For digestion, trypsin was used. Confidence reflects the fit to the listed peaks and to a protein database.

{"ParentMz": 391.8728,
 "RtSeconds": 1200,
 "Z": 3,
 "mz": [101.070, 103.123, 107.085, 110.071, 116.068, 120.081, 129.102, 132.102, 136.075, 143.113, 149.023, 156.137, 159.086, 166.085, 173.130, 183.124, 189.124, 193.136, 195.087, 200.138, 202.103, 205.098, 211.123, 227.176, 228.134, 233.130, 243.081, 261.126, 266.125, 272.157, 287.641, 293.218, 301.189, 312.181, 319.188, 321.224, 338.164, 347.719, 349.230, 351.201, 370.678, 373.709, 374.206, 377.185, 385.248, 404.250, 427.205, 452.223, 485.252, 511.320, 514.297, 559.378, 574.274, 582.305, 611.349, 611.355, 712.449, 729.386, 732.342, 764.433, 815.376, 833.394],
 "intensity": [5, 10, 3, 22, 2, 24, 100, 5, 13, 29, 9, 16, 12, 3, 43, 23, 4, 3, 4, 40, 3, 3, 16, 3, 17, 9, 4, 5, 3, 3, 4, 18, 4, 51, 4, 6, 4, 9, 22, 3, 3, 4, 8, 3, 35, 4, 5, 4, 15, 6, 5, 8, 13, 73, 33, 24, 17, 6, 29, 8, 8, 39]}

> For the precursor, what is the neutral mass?
Applying (m/z − 1.00728) × 3 yields 1172.597 Da.

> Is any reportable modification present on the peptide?
No reportable modification.

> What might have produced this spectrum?
1. INITGTFDHR (almost certain, 99%)

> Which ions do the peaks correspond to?
110.071 is imm H; 120.081 is imm F; 200.138 is a2+; 205.098 is y3-H2O++; 228.134 is b2+; 287.641 is y4++; 312.181 is y2+; 338.164 is y5++; 427.205 is y3+; 574.274 is y4+; 729.386 is b7-H2O+; 732.342 is y6+; 815.376 is y7-H2O+; 833.394 is y7+